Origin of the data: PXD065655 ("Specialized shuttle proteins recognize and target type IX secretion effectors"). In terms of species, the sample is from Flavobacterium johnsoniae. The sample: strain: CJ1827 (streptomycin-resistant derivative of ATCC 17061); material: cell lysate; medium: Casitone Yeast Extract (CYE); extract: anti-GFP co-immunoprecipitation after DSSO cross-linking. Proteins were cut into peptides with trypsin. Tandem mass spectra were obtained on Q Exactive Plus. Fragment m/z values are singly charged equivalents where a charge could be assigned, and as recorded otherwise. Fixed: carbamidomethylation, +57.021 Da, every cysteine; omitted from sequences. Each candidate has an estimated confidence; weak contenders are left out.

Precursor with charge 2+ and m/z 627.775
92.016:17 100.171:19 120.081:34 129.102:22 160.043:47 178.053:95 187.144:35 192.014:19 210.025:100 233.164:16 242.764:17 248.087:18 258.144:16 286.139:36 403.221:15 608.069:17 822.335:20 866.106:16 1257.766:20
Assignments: 120.081 (Imm-F), 248.087 (y2+), 258.144 (a3+), 286.139 (b3+), 822.335 (y7+)
First choice: GDLFGM(ox)KNQND [0.90]
Mods: oxidation on M6 | Observed mass: 1253.535 Da | Order taken from the database: G1-L3, G5-Q9, N10-D11